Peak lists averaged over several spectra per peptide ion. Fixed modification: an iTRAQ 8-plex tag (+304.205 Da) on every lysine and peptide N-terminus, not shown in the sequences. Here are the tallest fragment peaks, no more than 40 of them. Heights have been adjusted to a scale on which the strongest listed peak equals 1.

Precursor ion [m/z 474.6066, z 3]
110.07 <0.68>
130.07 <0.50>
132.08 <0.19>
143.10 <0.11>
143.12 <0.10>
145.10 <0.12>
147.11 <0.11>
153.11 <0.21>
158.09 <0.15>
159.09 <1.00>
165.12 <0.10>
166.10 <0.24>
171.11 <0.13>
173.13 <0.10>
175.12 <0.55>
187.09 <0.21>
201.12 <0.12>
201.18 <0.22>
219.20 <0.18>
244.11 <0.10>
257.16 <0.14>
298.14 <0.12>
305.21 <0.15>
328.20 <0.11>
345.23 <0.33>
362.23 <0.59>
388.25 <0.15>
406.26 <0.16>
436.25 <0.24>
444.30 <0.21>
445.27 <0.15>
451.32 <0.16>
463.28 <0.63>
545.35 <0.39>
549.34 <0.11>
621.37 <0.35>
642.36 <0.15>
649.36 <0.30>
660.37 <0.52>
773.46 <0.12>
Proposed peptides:
1. TGWLDTVAVR | very strong, 99%
Molecular formula: C57[13C]7H104N17[15N]O18
Theoretical neutral mass: 1420.7981 Da
Intensity explained: 57%
Source protein: Adenylosuccinate synthetase (purA, P0A7D4)
Taxon: Escherichia coli
Interpreted peaks: 175.12 y1; 345.23 y3; 444.30 y4; 545.35 y5; 660.37 y6; 773.46 y7; 406.26 b1; 463.28 b2; 649.36 b3; 158.09 y1-NH3; 257.16 y2-NH3; 328.20 y3-NH3; 642.36 y6-H2O; 621.37 a3; 143.12 internal VA-CO; 171.11 internal VA; 173.13 internal TV-CO; 201.12 internal TV; 244.11 internal GW; 159.09 imm. W; 305.21 whole tag

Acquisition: The sample material stems from Escherichia coli. Spectra were acquired by HCD fragmentation.